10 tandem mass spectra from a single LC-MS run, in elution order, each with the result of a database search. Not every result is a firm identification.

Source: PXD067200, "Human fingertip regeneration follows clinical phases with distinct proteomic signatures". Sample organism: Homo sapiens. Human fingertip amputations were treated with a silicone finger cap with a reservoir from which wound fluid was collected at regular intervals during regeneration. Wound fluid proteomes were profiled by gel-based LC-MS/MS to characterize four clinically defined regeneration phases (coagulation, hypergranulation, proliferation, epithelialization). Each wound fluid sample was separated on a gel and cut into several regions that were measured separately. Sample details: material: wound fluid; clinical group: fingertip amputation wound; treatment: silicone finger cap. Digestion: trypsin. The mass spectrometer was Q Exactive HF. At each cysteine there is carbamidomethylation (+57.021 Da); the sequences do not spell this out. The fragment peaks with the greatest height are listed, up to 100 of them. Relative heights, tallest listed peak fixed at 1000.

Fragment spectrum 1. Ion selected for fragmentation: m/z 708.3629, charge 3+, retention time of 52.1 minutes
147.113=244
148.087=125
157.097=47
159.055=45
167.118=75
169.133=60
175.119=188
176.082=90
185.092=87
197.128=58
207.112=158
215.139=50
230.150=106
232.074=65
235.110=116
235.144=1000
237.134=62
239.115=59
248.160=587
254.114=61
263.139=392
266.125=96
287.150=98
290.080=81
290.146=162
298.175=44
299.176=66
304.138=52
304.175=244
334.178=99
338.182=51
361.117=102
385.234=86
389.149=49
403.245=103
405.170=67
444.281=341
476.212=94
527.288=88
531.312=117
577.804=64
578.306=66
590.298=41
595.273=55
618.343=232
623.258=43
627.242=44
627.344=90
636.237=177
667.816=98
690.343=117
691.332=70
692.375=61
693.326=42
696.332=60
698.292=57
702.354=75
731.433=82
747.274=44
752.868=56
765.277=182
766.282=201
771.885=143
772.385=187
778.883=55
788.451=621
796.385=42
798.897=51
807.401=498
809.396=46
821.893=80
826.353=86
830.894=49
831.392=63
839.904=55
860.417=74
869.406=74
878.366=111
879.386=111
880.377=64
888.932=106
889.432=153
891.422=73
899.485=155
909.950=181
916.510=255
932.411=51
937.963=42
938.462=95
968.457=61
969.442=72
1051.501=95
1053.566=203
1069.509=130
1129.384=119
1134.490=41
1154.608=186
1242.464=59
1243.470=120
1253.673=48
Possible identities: no peptide assigned
Neutral mass: 2122.067 Da

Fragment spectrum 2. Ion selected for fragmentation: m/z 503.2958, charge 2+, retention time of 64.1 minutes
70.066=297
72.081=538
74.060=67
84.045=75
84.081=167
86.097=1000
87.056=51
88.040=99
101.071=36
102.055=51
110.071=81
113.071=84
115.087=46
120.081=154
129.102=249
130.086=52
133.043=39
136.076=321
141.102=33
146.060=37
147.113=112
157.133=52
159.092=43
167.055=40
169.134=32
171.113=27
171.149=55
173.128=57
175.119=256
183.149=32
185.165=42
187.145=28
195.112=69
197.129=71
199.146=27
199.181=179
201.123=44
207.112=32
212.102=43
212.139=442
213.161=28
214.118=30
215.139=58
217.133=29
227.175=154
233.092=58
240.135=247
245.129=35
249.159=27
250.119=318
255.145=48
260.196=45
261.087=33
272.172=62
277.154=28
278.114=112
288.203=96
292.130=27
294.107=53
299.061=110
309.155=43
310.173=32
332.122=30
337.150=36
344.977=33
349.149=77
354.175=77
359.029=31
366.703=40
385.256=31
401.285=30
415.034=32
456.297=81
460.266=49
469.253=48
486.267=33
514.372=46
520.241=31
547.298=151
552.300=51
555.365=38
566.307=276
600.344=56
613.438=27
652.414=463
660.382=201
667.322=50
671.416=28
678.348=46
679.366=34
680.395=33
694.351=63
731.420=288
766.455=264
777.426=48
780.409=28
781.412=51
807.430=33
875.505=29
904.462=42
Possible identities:
  (+26.02)-NVNPVALPR (confidence 0.80)
Neutral mass: 1004.577 Da
Fragment ions:
immonium P 70.066
immonium V 72.081
immonium L/I 86.097
immonium N 87.056
a1 113.071
int. PV-CO 169.134
int. VA 171.113
y1 175.119
int. PV 197.129
int. NP 212.102
a2 212.139
int. VN 214.118
b2 240.135
y2-NH3 255.145
y2 272.172
b3-NH3 337.150
b3 354.175
y3 385.256
y4 456.297
y5 555.365
y6 652.414
y7 766.455

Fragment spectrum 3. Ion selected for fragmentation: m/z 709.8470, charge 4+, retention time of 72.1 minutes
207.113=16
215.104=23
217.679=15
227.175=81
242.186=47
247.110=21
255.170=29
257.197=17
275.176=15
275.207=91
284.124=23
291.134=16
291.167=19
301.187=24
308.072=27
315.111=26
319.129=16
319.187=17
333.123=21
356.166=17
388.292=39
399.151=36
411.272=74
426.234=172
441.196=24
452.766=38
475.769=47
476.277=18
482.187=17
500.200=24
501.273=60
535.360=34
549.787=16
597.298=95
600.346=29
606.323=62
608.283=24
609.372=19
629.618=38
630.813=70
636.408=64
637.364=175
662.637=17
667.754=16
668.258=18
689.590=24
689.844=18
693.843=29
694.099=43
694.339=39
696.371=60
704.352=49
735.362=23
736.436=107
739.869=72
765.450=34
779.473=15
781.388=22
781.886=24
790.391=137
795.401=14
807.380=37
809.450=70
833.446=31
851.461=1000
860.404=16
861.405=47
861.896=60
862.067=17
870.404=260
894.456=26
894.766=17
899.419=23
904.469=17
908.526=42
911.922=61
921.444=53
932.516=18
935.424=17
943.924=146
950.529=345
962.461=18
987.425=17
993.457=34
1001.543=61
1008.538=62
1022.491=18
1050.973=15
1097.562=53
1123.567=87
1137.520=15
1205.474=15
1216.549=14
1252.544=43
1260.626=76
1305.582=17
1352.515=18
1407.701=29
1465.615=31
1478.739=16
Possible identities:
  (+42.01)-LVRPEVDVM(+15.99)CTAFHDNEETFLKK (confidence 0.85)
PTMs: acetylation on the N-terminus and oxidation on M9
Theoretical neutral mass: 2835.3572 Da
Explained intensity: 74%
Species: Homo sapiens
Neutral mass: 2835.359 Da
Fragment ions:
int. VD 215.104
a2 227.175
int. LK 242.186
int. VM(+15.99) 247.110
b2 255.170
y2-H2O 257.197
y2 275.207
int. M(+15.99)C 308.072
int. CTA-H2O 315.111
b5^2 319.187
int. CTA 333.123
y3 388.292
b3 411.272
b7^2 426.234
int. PEVD 441.196
b8^2 475.769
y4 535.360
a5 609.372
y15^3 629.618
y10^2 630.813
y5 636.408
b5 637.364
y16^3 662.637
precursor-CH4SO^4 693.843
precursor-CH4SO^4 iso1 694.099
y11^2 704.352
b6 736.436
y12^2 739.869
y6 765.450
y13-H2O^2 781.388
y13-H2O^2 iso1 781.886
y13^2 790.391
b7-H2O 833.446
b7 851.461
y21^3 861.405
y14-NH3^2 861.896
y14^2 870.404
y15-CH4SO^2 911.922
b8-H2O 932.516
y15^2 943.924
b8 950.529
y16^2 993.457
y8 1008.538
y17^2 1050.973
b9 1097.562
y9 1123.567
y10 1260.626
y11 1407.701
y12 1478.739

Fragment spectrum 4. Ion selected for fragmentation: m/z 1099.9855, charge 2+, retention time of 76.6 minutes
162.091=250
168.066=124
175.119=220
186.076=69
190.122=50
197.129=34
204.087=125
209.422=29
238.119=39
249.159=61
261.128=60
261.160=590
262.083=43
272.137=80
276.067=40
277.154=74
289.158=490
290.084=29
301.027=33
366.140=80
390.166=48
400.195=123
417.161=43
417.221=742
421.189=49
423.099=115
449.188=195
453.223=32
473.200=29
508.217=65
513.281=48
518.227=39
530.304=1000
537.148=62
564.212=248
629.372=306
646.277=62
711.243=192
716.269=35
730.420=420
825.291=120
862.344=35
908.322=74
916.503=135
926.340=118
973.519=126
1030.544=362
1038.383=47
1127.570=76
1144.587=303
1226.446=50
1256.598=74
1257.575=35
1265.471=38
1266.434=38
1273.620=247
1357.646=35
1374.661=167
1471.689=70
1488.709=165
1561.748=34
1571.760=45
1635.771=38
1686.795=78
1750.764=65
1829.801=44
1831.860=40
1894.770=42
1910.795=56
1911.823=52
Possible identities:
  (+26.02)-VYCDM(+15.99)NTENGGWTVIQNR (confidence 0.85)
PTMs: an acetaldehyde adduct on the N-terminus and oxidation on M5
Theoretical neutral mass: 2197.9521 Da
Explained intensity: 80%
Species: Homo sapiens
Neutral mass: 2197.956 Da
Fragment ions:
y1 175.119
a2 261.160
int. M(+15.99)N 262.083
y2-NH3 272.137
int. CD 276.067
b2 289.158
y3-NH3 400.195
y3 417.221
a3 421.189
int. CDM(+15.99) 423.099
b3 449.188
y4-NH3 513.281
y4 530.304
b4 564.212
y5 629.372
b5 711.243
y6 730.420
b6 825.291
b7-CH4SO 862.344
b7-H2O 908.322
y7 916.503
b7 926.340
y8 973.519
y9 1030.544
y10-NH3 1127.570
y10 1144.587
b10 1226.446
y11-NH3 1256.598
b11-H2O 1265.471
b11-NH3 1266.434
y11 1273.620
y12-NH3 1357.646
y12 1374.661
y13-NH3 1471.689
y13 1488.709
y14-CH4SO 1571.760
y14 1635.771
y15 1750.764
b16 1910.795

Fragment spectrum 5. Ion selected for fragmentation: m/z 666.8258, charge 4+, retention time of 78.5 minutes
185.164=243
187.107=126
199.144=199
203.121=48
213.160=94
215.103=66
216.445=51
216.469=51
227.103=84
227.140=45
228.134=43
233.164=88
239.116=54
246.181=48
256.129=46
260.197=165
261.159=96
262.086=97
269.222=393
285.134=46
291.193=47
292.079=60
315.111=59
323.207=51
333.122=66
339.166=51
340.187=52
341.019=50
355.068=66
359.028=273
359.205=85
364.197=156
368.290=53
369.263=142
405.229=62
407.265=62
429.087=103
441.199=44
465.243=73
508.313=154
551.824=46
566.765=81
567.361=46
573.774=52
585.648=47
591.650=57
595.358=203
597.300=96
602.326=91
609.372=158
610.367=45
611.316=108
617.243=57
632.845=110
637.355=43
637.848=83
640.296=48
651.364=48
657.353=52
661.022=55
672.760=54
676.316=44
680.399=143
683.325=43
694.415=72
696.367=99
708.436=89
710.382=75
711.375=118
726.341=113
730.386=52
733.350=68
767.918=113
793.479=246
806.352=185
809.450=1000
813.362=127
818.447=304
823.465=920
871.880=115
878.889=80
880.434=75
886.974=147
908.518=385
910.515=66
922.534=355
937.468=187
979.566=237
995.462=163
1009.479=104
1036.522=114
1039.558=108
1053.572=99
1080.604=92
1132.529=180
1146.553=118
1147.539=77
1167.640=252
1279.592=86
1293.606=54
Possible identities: none found
Neutral mass: 2663.274 Da

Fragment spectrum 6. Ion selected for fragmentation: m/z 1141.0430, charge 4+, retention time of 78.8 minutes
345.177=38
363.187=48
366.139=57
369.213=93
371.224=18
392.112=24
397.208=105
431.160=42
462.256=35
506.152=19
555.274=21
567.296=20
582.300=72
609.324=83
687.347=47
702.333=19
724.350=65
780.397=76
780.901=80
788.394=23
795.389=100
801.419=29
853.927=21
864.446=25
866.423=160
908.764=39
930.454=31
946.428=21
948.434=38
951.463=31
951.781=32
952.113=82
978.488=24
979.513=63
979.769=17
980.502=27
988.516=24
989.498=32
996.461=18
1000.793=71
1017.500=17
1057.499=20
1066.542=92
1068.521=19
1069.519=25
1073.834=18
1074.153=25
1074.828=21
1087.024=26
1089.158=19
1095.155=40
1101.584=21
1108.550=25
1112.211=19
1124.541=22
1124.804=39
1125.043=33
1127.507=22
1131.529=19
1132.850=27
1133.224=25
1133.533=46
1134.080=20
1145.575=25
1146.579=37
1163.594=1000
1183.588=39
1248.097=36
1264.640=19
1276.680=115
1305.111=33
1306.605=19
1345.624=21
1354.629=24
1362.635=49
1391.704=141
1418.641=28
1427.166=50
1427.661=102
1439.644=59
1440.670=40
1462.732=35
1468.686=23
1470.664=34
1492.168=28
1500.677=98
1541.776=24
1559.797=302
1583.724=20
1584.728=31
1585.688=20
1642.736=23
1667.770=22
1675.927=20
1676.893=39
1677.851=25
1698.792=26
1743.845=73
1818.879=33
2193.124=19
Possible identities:
  LKECCEKPLLEK(+43.01)SHCIAEVENDEM(+15.99)PADLPSLAADFVESK (confidence 0.20)
  (+43.01)-LKECCEKPLLEKSHCIAEVENDEM(+15.99)PADLPSLAADFVESK (confidence 0.10)
Neutral mass: 4560.143 Da
Fragment ions, assuming the first:
y3-H2O 345.177
y3 363.187
int. PSLA 369.213
b3 371.224
int. DEM(+15.99) 392.112
int. PADL 397.208
int. M(+15.99)PAD 431.160
y4 462.256
int. NDEM(+15.99) 506.152
int. PSLAAD 555.274
y11^2 582.300
y5 609.324
y13-H2O^2 687.347
y6 724.350
y15^2 780.397
y15^2 iso1 780.901
y7 795.389
y16^2 853.927
y8 866.423
b7 948.434
y9 979.513
y10 1066.542
precursor-CH4SO^4 1125.043
b28^3 1133.533
y11-H2O 1145.575
y11-NH3 1146.579
y11 1163.594
y12 1276.680
b22-H2O^2 1354.629
y13 1391.704
y37^3 1440.670
y14 1462.732
y15-H2O 1541.776
y15 1559.797

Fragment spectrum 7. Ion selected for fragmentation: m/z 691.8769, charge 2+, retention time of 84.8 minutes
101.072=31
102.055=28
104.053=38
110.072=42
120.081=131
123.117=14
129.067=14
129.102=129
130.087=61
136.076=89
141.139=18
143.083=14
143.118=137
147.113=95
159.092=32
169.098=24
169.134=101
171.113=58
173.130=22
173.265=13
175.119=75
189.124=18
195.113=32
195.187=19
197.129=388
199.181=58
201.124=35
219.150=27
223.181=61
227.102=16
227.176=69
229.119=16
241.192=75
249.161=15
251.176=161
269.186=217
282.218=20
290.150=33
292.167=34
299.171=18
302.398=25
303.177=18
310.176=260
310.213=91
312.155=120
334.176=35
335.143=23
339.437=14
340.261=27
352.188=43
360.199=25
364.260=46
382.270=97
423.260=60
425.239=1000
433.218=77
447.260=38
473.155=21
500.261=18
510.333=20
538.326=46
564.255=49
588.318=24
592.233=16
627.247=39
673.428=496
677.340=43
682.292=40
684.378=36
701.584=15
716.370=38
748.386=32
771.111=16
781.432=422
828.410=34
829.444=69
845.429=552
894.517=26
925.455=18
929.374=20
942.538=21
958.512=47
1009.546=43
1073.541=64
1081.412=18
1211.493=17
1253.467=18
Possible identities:
  (+26.02)-IGLDLPALNM(+15.99)QR (confidence 0.90)
PTMs: an acetaldehyde adduct on the N-terminus and oxidation on M10
Theoretical neutral mass: 1381.7388 Da
Explained intensity: 47%
Species: Homo sapiens
Neutral mass: 1381.739 Da
Fragment ions:
immonium Q 101.072
immonium M 104.053
a2 169.134
y1 175.119
b2 197.129
a3 282.218
int. ALN 299.171
y2 303.177
b3 310.213
b4 425.239
y4-CH4SO 500.261
b5 538.326
y4 564.255
y5 677.340
y6-CH4SO 684.378
y7-CH4SO 781.432
y7-NH3 828.410
y7 845.429
y8-CH4SO 894.517
y8 958.512
y9-CH4SO 1009.546
y9 1073.541

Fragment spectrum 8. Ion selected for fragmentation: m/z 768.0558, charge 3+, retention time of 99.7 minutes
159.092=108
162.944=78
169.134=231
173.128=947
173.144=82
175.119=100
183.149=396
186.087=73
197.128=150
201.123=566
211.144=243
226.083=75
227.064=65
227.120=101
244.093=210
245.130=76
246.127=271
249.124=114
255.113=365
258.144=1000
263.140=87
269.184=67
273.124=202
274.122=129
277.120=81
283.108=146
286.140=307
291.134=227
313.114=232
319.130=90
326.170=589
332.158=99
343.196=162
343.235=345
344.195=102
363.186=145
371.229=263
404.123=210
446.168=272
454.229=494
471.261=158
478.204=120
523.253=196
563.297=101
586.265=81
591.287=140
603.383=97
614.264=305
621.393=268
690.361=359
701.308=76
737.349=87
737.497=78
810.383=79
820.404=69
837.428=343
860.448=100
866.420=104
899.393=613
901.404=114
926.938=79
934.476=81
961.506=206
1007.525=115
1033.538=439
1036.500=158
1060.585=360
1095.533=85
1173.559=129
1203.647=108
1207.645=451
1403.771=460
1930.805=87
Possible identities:
  SLGLPENHIVFPVPIDQCID(-18.01)G (confidence 0.35)
Neutral mass: 2301.146 Da
Fragment ions:
a2 173.128
b2 201.123
b3 258.144
y3 286.140
int. PID 326.170
a4 343.235
int. VFP 344.195
b4 371.229
int. DQC 404.123
y4 446.168
int. LPEN 454.229
int. PENH 478.204
int. PENHI 591.287
int. PIDQC 614.264
int. PENHIV 690.361
y8 899.393
b9 961.506
b10 1060.585
b11 1207.645
b13 1403.771

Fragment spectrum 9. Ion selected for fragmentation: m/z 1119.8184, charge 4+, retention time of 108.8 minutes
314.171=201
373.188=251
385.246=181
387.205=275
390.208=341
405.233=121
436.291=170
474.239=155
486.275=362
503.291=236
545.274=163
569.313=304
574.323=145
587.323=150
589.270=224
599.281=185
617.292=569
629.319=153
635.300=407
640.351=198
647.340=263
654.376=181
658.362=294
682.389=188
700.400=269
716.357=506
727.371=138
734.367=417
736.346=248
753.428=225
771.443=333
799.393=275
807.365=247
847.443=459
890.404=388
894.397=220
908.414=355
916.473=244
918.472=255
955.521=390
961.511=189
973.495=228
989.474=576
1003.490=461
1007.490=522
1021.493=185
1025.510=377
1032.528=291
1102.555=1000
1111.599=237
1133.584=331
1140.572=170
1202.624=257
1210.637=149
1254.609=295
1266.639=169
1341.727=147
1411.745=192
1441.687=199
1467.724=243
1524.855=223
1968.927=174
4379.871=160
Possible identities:
  VDVLNQVDWNAWLYSPGLPPIKPNYDMTLTNACIALSQR as its M+3 isotope (confidence 0.50)
  VDVLNQVDWNAWLYSPGLPPIKPN(+0.98)YDMTLTNACIALSQR as its M+2 isotope (confidence 0.10)
Neutral mass: 4475.244 Da (M+3 peak)
Fragment ions, assuming the first:
b3 314.171
y3-NH3 373.188
y3 390.208
y4-NH3 486.275
y4 503.291
y5 574.323
y7 847.443
y8 918.472
y9 1032.528
y10 1133.584
b11 1254.609

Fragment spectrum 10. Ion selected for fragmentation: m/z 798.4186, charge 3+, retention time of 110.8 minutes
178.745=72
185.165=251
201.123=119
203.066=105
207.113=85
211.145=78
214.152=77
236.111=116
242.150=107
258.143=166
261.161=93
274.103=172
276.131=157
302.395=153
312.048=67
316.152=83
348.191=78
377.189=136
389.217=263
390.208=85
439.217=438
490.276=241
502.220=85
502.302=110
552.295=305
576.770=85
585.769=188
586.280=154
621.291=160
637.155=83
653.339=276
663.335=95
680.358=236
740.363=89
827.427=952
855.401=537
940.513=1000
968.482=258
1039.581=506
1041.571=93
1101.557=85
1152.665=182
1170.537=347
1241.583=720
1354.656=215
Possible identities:
  (+26.02)-VNHLYSDLSDALVIFQLYEK (confidence 0.55)
Neutral mass: 2392.234 Da
Fragment ions:
int. LS 201.123
int. SD 203.066
int. QL-CO 214.152
int. QL 242.150
y2-H2O 258.143
int. IF 261.161
int. SDA 274.103
int. FQ 276.131
int. SDL 316.152
b3 377.189
int. IFQ 389.217
y3 439.217
b4 490.276
int. IFQL 502.302
y4 552.295
b10-H2O^2 576.770
b10^2 585.769
b11^2 621.291
b5 653.339
y5-NH3 663.335
y5 680.358
b6 740.363
y6 827.427
b7 855.401
y7 940.513
b8 968.482
y8 1039.581
y9 1152.665
b10 1170.537
b11 1241.583
b12 1354.656